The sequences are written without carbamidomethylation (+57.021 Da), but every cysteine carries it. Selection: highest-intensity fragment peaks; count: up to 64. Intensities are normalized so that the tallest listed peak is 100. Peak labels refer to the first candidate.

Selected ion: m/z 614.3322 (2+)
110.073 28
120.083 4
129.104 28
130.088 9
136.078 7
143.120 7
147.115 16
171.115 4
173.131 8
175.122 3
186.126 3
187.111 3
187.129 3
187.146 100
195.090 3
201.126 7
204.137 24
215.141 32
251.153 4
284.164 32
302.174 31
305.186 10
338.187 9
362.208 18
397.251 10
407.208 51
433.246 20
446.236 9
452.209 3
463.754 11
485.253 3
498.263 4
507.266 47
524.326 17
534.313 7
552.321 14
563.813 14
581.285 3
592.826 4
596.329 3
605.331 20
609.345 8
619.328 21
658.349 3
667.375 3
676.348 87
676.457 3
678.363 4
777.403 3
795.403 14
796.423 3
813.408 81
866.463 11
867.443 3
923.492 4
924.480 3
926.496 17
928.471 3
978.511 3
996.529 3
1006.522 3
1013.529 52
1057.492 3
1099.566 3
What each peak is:
* 147.115 = y1
* 204.137 = y2
* 305.186 = y3
* 362.208 = y4
* 433.246 = y5
* 619.328 = y6
* 676.348 = y7
* 813.408 = y8
* 407.208 = y8^2+
* 926.496 = y9
* 463.754 = y9^2+
* 1013.529 = y10
* 507.266 = y10^2+
* 563.813 = y11^2+
* 215.141 = b2
* 302.174 = b3
* 552.321 = b5
* 609.345 = b6
* 866.463 = b8
* 923.492 = b9
* 129.104 = y1-H2O
* 130.088 = y1-NH3
* 186.126 = y2-H2O
* 187.111 = y2-NH3
* 795.403 = y8-H2O
* 498.263 = y10-H2O^2+
* 284.164 = b3-H2O
* 397.251 = b4-H2O
* 534.313 = b5-H2O
* 1006.522 = b10-H2O
* 187.146 = a2
* 524.326 = a5
* 605.331 = p-H2O^2+
* 173.131 = int. LS-CO
* 195.090 = int. HG
* 201.126 = int. LS
* 251.153 = int. LH
* 338.187 = int. SLH
* 452.209 = int. HGWA
* 110.073 = H immonium
Proposed peptide: TLSLHGWAGTGK 99%
Molecular formula: C55H86N16O16
Monoisotopic mass: 1226.6408 Da
Mass error: +7.4 ppm
Bond coverage: 11 of 11
Protein match: Torsin-1B (TOR1B, O14657)
Position in protein: 104-115

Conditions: Derived from Homo sapiens. These are HCD spectra.